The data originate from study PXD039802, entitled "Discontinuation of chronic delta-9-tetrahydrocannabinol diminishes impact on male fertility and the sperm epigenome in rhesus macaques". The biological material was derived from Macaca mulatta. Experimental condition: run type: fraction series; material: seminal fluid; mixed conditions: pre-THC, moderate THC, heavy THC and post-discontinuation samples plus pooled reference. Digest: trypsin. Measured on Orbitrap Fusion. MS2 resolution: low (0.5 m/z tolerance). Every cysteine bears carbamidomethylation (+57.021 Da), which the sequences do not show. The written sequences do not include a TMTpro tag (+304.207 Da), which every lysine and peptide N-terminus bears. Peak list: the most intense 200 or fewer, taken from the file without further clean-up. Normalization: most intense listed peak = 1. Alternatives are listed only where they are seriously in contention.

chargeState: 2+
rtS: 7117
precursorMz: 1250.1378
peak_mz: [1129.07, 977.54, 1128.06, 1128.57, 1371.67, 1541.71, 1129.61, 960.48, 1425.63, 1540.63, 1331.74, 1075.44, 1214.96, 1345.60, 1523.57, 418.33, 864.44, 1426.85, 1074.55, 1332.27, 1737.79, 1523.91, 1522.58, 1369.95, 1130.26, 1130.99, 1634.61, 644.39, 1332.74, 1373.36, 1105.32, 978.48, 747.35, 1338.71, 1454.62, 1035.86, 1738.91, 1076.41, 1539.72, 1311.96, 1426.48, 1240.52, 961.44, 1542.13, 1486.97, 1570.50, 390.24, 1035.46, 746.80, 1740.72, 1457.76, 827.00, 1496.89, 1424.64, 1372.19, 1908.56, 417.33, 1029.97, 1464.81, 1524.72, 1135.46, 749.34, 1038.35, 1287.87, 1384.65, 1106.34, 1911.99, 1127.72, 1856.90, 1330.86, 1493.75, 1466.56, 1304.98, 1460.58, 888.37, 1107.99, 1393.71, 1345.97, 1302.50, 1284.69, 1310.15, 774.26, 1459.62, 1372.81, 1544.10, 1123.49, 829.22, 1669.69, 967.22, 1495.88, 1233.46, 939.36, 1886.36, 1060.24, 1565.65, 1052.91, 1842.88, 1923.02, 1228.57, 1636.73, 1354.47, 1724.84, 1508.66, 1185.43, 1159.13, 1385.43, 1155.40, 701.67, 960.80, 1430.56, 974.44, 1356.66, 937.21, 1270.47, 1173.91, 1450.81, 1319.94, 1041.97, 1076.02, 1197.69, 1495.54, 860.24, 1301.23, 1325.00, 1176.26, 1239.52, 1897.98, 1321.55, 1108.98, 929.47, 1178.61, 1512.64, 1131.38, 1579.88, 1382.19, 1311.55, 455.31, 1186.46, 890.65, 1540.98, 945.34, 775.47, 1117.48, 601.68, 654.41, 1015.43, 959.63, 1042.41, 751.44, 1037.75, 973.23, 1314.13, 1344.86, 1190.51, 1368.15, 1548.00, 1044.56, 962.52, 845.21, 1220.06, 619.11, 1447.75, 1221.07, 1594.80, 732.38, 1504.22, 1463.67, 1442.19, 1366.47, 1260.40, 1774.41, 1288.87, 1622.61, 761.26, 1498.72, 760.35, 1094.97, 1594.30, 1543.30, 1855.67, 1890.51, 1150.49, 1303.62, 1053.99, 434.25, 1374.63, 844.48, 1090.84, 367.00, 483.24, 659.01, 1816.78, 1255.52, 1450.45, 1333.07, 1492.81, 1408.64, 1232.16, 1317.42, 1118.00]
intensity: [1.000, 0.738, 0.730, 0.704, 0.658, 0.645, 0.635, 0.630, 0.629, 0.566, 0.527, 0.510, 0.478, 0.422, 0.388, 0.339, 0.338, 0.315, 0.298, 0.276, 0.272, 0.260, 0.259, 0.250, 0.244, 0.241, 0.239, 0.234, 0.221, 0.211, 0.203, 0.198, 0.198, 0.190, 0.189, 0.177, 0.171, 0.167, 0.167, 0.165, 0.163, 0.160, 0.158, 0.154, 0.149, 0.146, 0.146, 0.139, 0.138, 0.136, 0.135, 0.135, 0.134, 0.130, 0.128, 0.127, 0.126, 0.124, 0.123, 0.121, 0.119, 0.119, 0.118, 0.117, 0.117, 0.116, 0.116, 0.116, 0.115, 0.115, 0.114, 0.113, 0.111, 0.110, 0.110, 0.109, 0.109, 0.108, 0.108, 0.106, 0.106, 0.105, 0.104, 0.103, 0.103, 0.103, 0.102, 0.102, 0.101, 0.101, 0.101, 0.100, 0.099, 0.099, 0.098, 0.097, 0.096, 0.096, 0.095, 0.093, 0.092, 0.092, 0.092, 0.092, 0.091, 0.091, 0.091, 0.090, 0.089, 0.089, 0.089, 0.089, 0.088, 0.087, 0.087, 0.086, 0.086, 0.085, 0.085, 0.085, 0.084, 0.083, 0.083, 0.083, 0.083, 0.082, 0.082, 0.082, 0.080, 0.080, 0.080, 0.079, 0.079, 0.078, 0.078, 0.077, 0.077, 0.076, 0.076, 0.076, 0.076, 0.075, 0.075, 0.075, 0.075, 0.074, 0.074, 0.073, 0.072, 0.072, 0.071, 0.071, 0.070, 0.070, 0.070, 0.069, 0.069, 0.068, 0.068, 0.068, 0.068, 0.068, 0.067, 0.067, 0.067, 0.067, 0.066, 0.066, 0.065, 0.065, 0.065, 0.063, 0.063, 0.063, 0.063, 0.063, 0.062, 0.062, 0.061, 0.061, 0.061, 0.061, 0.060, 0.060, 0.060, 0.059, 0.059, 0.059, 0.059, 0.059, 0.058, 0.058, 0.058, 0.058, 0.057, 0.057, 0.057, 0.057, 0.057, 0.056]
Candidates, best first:
1. IPESGGDNSVFDIFELTGAAR	90%
Chemical formula: C104[13C]7H172N26[15N]2O37
Calculated mass: 2498.2614 Da
Cleavages seen: 9 of 20
Measured neutral mass: 2498.261 Da
Residues the ladder does not order: P2-E3, S4-D7, F11-D12, F14-E15, L16-R21
Assignments:
- y8, 864.44
- y9, 977.54
- y11, 1239.52
- y12, 1338.71
- y13, 1425.63
- y14, 1539.72
- b1, 418.33
- b3, 644.39
- b7, 960.48
- b8, 1074.55
- b15, 1911.99
- y13-NH3, 1408.64
- a1, 390.24
- a5, 760.35
- y9 iso1, 978.48
- y13 iso1, 1426.48